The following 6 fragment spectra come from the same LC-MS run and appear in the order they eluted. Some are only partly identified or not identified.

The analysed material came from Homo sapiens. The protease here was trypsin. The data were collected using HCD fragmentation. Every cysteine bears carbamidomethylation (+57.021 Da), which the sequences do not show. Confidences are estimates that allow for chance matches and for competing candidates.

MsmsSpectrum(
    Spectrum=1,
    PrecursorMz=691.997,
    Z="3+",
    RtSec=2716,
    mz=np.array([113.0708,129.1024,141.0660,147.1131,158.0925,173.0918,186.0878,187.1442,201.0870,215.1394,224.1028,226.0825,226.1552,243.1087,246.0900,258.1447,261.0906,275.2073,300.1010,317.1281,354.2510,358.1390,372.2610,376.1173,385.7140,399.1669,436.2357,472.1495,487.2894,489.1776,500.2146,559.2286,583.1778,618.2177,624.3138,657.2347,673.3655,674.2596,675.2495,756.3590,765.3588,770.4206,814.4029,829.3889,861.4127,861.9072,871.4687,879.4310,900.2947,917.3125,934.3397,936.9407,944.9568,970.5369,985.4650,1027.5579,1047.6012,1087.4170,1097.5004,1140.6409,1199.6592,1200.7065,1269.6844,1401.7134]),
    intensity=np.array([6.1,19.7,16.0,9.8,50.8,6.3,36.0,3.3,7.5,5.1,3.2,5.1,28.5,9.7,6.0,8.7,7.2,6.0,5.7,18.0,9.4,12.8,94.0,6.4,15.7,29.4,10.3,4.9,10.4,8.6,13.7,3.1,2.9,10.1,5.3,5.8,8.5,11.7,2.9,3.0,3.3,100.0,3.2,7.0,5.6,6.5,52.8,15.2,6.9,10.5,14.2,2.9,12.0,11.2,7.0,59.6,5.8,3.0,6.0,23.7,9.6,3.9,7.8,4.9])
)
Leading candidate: NAMNQDMEIGVTPWDPKK
Estimated probability: 99%
Fragment assignments: 147.1131 [y1], 275.2073 [y2], 372.2610 [y3], 487.2894 [y4], 673.3655 [y5], 770.4206 [y6], 385.7140 [y6^2+], 871.4687 [y7], 436.2357 [y7^2+], 970.5369 [y8], 1027.5579 [y9], 1140.6409 [y10], 1269.6844 [y11], 879.4310 [y15^2+], 944.9568 [y16^2+], 186.0878 [b2], 317.1281 [b3], 559.2286 [b5], 674.2596 [b6], 934.3397 [b8], 129.1024 [y1-H2O], 354.2510 [y3-H2O], 300.1010 [b3-NH3], 657.2347 [b6-NH3], 917.3125 [b8-NH3], 1087.4170 [b10-NH3], 158.0925 [a2], 226.1552 [PK internal], 243.1087 [NQ internal], 246.0900 [MN internal], 258.1447 [GVT internal], 261.0906 [ME internal], 358.1390 [NQD internal], 376.1173 [DME internal], 399.1669 [PWD internal], 489.1776 [MNQD internal], 500.2146 [TPWD internal], 624.3138 [PWDPK internal]

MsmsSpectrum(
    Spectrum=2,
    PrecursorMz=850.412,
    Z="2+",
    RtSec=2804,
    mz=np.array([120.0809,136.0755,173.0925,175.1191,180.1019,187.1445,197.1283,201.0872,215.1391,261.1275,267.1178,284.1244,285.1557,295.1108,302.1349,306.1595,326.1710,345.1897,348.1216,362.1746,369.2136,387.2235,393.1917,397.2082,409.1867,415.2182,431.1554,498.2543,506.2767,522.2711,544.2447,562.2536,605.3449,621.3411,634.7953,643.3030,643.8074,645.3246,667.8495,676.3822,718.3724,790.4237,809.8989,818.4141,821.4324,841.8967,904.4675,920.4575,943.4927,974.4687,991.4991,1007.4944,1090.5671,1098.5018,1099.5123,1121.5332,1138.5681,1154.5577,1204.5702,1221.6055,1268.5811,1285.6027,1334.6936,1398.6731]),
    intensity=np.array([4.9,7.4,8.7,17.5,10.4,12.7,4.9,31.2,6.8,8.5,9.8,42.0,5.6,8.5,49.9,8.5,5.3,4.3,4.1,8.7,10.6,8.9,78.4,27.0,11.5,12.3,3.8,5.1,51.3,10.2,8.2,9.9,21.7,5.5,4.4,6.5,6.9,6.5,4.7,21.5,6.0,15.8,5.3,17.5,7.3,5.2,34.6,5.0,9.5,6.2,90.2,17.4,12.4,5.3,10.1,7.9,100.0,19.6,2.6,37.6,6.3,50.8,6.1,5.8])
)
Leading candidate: AETLM[Oxidation]FSNNAVISMR
Estimated probability: 99%
Fragment assignments: 175.1191 [y1], 306.1595 [y2], 393.1917 [y3], 506.2767 [y4], 605.3449 [y5], 676.3822 [y6], 790.4237 [y7], 904.4675 [y8], 991.4991 [y9], 1138.5681 [y10], 1285.6027 [y11], 643.3030 [y11^2+], 201.0872 [b2], 302.1349 [b3], 415.2182 [b4], 562.2536 [b5], 974.4687 [y9-NH3], 1121.5332 [y10-NH3], 1221.6055 [y11-CH4SO], 1268.5811 [y11-NH3], 634.7953 [y11-NH3^2+], 1334.6936 [y12-CH4SO], 284.1244 [b3-H2O], 397.2082 [b4-H2O], 498.2543 [b5-CH4SO], 544.2447 [b5-H2O], 645.3246 [b6-CH4SO], 173.0925 [a2], 387.2235 [a4], 818.4141 [precursor-CH4SO^2+], 841.8967 [precursor-NH3^2+], 187.1445 [TL-CO internal], 197.1283 [TL-H2O internal], 215.1391 [TL internal], 261.1275 [LM[Oxidation] internal], 267.1178 [M[Oxidation]F-CO internal], 285.1557 [NAV internal], 295.1108 [M[Oxidation]F internal], 362.1746 [TLM[Oxidation] internal], 120.0809 [F immonium], 643.8074 [y11^2+ M+1]

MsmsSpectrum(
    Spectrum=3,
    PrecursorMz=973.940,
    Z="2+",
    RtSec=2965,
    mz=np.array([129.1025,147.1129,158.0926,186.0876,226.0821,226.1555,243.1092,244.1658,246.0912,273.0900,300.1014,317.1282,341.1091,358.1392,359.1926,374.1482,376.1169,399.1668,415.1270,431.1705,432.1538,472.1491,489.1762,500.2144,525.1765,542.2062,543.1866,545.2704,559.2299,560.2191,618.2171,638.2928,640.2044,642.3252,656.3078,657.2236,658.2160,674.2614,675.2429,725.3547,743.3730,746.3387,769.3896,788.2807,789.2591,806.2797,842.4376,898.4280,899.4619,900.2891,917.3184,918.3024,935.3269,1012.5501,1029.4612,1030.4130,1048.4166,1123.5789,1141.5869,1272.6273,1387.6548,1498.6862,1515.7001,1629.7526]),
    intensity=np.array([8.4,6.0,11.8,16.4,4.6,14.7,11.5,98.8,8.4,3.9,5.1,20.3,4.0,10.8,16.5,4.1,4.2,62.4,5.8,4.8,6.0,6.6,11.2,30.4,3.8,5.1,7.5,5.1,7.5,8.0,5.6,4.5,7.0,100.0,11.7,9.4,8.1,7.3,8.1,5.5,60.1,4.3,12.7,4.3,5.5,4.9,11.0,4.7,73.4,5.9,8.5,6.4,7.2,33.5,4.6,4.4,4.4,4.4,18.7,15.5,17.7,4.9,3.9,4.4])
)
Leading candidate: NAMN[Deamidated]QDMEIGVTPWDPK
Estimated probability: 90%
Other possibilities: NAMNQ[Deamidated]DMEIGVTPWDPK (5%)
The site of the modification is ambiguous.
Fragment assignments for the leading candidate: 147.1129 [y1], 244.1658 [y2], 359.1926 [y3], 545.2704 [y4], 642.3252 [y5], 743.3730 [y6], 842.4376 [y7], 899.4619 [y8], 1012.5501 [y9], 1141.5869 [y10], 1272.6273 [y11], 1387.6548 [y12], 1515.7001 [y13], 186.0876 [b2], 317.1282 [b3], 432.1538 [b4], 560.2191 [b5], 675.2429 [b6], 806.2797 [b7], 935.3269 [b8], 1048.4166 [b9], 129.1025 [y1-H2O], 226.1555 [y2-H2O], 725.3547 [y6-H2O], 1123.5789 [y10-H2O], 1498.6862 [y13-NH3], 300.1014 [b3-NH3], 415.1270 [b4-NH3], 542.2062 [b5-H2O], 543.1866 [b5-NH3], 657.2236 [b6-H2O], 658.2160 [b6-NH3], 788.2807 [b7-H2O], 789.2591 [b7-NH3], 917.3184 [b8-H2O], 918.3024 [b8-NH3], 158.0926 [a2], 376.1169 [DME internal], 399.1668 [PWD internal], 500.2144 [TPWD internal]

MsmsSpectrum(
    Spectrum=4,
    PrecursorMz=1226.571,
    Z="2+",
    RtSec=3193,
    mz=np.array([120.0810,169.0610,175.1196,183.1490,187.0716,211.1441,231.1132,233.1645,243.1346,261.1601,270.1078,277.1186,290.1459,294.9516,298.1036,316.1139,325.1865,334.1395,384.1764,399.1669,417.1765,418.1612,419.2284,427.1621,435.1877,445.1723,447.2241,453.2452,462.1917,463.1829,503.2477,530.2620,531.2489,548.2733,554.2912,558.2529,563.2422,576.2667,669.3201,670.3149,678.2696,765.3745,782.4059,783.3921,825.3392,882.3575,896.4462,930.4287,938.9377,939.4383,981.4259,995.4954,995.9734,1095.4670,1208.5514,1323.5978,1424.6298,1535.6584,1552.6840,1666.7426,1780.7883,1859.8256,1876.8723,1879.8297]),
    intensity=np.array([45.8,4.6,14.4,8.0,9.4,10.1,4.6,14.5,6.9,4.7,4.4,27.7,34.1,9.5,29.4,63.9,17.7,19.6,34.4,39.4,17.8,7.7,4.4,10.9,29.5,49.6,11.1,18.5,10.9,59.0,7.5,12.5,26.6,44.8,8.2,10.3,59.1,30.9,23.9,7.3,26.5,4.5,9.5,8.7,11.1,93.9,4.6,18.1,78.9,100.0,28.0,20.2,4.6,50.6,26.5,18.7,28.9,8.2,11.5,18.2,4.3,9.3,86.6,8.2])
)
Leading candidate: EGEFIPLNQTDINVGFDTGDDR
Estimated probability: 99%
Fragment assignments: 175.1196 [y1], 290.1459 [y2], 462.1917 [y4], 563.2422 [y5], 678.2696 [y6], 825.3392 [y7], 882.3575 [y8], 981.4259 [y9], 1095.4670 [y10], 1208.5514 [y11], 1323.5978 [y12], 1424.6298 [y13], 1552.6840 [y14], 1666.7426 [y15], 1876.8723 [y17], 938.9377 [y17^2+], 187.0716 [b2], 316.1139 [b3], 463.1829 [b4], 576.2667 [b5], 1535.6584 [y14-NH3], 1859.8256 [y17-NH3], 930.4287 [y17-NH3^2+], 169.0610 [b2-H2O], 298.1036 [b3-H2O], 445.1723 [b4-H2O], 558.2529 [b5-H2O], 435.1877 [a4], 548.2733 [a5], 183.1490 [IP-CO internal], 211.1441 [IP internal], 233.1645 [FI-CO internal], 261.1601 [FI internal], 277.1186 [EF internal], 325.1865 [PLN internal], 334.1395 [GEF internal], 447.2241 [GEFI internal], 453.2452 [PLNQ internal], 554.2912 [PLNQT internal], 669.3201 [PLNQTD internal], 120.0810 [F immonium], 939.4383 [y17^2+ M+1]

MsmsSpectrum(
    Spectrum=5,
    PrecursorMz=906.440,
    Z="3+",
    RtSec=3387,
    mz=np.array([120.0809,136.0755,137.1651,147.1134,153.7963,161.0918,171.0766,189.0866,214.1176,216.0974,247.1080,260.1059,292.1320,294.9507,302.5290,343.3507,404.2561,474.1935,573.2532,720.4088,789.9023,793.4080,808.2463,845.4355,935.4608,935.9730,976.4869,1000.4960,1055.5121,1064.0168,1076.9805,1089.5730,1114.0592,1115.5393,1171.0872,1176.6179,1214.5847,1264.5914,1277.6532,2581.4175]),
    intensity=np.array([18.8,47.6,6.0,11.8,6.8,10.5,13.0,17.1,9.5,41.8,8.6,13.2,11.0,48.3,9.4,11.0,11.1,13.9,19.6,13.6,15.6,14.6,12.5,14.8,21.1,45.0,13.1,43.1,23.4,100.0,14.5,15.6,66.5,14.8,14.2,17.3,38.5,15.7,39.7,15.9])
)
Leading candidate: TSTSNVEQYQAMVTSLEESLNKEK as its M+1 isotope
Estimated probability: 80%
Other possibilities: TSTSN[Deamidated]VEQYQAMVTSLEESLNKEK (5%)
Either deamidation, or the instrument picked a heavier isotope.
Fragment assignments for the leading candidate: 147.1134 [y1], 404.2561 [y3], 976.4869 [y8], 1089.5730 [y9], 1176.6179 [y10], 1277.6532 [y11], 789.9023 [y14^2+], 935.4608 [y16^2+], 1064.0168 [y18^2+], 1264.5914 [y22^2+], 189.0866 [b2], 845.4355 [y15-NH3^2+], 1055.5121 [y18-NH3^2+], 171.0766 [b2-H2O], 573.2532 [b6-NH3], 161.0918 [a2], 214.1176 [NV internal], 136.0755 [Y immonium]

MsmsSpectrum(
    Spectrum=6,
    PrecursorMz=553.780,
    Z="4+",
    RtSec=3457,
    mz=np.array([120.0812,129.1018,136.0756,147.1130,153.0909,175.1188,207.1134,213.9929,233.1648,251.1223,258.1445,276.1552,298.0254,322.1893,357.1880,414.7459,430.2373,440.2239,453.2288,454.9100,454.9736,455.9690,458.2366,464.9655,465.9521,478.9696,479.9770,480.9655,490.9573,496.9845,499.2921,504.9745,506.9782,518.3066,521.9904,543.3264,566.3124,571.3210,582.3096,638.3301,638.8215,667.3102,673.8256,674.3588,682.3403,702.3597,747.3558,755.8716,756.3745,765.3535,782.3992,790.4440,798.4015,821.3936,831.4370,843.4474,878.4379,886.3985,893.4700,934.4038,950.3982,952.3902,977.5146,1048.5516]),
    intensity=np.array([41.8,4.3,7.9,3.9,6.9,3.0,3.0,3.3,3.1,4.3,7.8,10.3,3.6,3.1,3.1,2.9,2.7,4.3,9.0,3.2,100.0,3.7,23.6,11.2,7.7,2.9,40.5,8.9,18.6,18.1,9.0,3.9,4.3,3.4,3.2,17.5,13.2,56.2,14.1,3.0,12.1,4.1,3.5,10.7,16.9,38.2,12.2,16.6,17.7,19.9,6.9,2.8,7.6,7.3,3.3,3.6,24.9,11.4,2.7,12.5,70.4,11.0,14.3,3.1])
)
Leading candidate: RAETLMFSNNAVISMRDEK
Estimated probability: 99%
Fragment assignments: 147.1130 [y1], 276.1552 [y2], 765.3535 [y6], 878.4379 [y7], 977.5146 [y8], 1048.5516 [y9], 638.8215 [y11^2+], 682.3403 [y12^2+], 755.8716 [y13^2+], 821.3936 [y14^2+], 357.1880 [b3], 458.2366 [b4], 571.3210 [b5], 702.3597 [b6], 129.1018 [y1-H2O], 258.1445 [y2-H2O], 747.3558 [y6-H2O], 673.8256 [y12-NH3^2+], 440.2239 [b4-H2O], 543.3264 [a5], 120.0812 [F immonium], 756.3745 [y13^2+ M+1]